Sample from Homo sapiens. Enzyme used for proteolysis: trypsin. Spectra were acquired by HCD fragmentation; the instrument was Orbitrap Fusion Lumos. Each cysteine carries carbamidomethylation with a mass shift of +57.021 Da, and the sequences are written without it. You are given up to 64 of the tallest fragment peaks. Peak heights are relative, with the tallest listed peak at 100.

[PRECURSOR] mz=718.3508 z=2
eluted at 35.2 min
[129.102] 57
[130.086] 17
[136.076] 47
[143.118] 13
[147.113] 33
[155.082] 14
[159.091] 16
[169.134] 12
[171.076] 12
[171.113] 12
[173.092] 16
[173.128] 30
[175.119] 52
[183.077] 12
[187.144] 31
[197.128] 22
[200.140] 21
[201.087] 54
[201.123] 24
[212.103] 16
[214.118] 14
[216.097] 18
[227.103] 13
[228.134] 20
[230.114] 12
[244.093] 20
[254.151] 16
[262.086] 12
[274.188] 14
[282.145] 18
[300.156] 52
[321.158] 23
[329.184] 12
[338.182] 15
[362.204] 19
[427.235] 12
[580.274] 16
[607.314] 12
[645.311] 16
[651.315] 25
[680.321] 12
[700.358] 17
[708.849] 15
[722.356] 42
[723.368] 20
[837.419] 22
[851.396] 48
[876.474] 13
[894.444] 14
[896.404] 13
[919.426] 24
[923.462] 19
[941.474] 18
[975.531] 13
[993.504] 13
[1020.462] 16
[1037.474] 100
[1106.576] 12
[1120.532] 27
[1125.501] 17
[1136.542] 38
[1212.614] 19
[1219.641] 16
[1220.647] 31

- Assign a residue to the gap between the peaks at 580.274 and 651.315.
  Observed 71.041, residue mass 71.037, matched to alanine (A).

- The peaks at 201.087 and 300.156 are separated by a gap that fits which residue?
  Gap of 99.069 observed, consistent with residue mass 99.068 for valine (V).

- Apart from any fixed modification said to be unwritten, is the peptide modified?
  No, there is none to report.

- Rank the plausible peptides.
  EAVVWEAASMSQK (0.99)

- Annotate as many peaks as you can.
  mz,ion
129.10,y1-H2O
130.09,y1-NH3
147.11,y1
159.09,Imm-W
173.09,a2
183.08,b2-H2O
201.09,b2
212.10,internal AAS-H2O
230.11,internal AAS
282.15,b3-H2O
300.16,b3
362.20,y3
580.27,y5
645.31,y12-NH3 2+
651.32,y6
722.36,y7
851.40,y8
1037.47,y9
1136.54,y10

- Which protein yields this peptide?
  Nucleolar protein 6 (NOL6, Q9H6R4), residues 599 to 611.

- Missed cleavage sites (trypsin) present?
  No, none.

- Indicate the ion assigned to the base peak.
  The ion observed at m/z 1037.474 is y9. It represents the last 9 residues (WEAASMSQK), charge 1+.